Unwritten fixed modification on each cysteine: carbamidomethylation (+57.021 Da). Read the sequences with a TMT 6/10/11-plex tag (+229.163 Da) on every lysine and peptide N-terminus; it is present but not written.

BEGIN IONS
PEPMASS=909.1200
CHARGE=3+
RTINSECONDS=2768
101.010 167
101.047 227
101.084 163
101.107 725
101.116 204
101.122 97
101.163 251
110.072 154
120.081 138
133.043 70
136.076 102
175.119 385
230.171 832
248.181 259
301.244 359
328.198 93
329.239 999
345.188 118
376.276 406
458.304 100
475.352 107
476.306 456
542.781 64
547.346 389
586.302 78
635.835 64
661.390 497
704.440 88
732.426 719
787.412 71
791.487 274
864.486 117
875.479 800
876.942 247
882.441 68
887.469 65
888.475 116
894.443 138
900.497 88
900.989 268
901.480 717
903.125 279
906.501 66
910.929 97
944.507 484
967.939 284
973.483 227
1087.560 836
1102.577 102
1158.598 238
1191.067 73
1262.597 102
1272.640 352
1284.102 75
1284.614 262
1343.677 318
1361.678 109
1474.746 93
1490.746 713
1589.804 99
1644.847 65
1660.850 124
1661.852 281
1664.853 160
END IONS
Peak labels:
- y1, 376.276
- y2, 475.352
- y5, 791.487
- y14++, 876.942
- y20++, 1191.067
- b5, 787.412
- b7, 973.483
- parent-H2O+++, 903.125
- immonium F, 120.081
- intact tag, 230.171
Match: DLNSQADSLMTSSAFDTSQVK plus a sodium ion in place of a proton (+21.982 Da), site not determined (low, 40%)
Observed mass: 2724.338 Da

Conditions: In terms of species, the sample is from Rattus norvegicus. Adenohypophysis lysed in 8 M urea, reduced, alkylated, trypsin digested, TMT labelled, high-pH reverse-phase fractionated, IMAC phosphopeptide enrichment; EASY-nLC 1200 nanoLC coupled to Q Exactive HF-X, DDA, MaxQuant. Experimental condition: material: adenohypophysis; multiplexed conditions: negative control and GnRH (gonadorelin) treated. Proteolysis was carried out with trypsin. Frag. method: HCD.